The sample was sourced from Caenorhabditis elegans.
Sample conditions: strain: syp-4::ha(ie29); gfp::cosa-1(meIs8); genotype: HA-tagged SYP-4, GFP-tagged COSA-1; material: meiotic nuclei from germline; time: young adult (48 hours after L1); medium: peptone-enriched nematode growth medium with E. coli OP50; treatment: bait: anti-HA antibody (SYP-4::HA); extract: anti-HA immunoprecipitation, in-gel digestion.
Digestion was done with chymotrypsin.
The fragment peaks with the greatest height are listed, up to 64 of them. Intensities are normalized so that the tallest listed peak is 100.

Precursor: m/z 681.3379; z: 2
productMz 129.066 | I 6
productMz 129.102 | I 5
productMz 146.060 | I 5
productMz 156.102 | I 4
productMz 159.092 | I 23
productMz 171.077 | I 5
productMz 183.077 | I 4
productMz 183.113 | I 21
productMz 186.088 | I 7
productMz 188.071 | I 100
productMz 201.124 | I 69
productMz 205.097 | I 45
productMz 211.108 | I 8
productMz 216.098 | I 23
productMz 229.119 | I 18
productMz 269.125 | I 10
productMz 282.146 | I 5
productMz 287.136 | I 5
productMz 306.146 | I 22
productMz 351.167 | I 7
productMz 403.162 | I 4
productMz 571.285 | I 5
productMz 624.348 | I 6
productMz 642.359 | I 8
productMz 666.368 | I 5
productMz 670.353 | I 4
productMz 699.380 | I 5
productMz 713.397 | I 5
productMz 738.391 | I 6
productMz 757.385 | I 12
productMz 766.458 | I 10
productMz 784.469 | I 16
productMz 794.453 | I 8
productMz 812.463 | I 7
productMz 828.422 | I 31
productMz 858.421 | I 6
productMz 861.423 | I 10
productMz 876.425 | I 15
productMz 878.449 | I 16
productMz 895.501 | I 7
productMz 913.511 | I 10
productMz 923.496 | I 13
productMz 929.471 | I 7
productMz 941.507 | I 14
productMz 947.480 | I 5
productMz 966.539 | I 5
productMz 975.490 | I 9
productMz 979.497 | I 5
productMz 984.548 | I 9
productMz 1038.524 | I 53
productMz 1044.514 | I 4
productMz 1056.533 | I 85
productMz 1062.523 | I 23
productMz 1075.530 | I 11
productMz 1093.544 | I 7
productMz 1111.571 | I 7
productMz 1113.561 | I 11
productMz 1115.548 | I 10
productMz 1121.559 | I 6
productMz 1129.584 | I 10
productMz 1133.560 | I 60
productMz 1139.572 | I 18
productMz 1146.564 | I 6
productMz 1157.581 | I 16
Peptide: EVASVRGIEDTW (almost certain)
PTMs: none; Chemical formula: C59H92N16O21; Theoretical neutral mass: 1360.6623 Da; Error: -0.8 ppm; Explained intensity: 60%; From protein: Large ribosomal subunit protein bL19m (mrpl-19, Q95Y83); Precursor neutral mass: 1360.661 Da; Order not shown by the fragments: E1-V2
Matched peaks: y1 at 205.097 | y2 at 306.146 | y7 at 876.425 | y8 at 975.490 | y9 at 1062.523 | y10 at 1133.560 | b2 at 229.119 | b6 at 642.359 | b7 at 699.380 | b8 at 812.463 | b9 at 941.507 | b10 at 1056.533 | b11 at 1157.581 | y3-H2O at 403.162 | y9-H2O at 1044.514 | y10-H2O at 1115.548 | b2-H2O at 211.108 | b3-H2O at 282.146 | b6-H2O at 624.348 | b8-H2O at 794.453 | b9-H2O at 923.496 | b10-H2O at 1038.524 | b11-H2O at 1139.572 | a2 at 201.124 | a8 at 784.469 | a9 at 913.511 | a11 at 1129.584 | imm. W at 159.092